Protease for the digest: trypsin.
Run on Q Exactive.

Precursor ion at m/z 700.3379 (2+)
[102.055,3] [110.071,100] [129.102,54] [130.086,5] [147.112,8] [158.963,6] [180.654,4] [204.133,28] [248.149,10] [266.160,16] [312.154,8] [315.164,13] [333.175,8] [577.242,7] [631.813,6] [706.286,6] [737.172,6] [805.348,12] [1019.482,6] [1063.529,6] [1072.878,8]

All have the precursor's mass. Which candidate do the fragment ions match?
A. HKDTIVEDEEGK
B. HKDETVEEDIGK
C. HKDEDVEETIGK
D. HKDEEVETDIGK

Choice A (HKDTIVEDEEGK). b and y ions matched to peaks: 8 for A, 5 for B, 5 for C and 5 for D.

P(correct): 0.99
Peaks accounted for: 147.11 y1; 204.13 y2; 333.18 y3; 577.24 y5; 706.29 y6; 805.35 y7; 1019.48 y9; 266.16 b2; 129.10 y1-H2O; 130.09 y1-NH3; 315.16 y3-H2O; 248.15 b2-H2O; 102.06 imm E; 110.07 imm H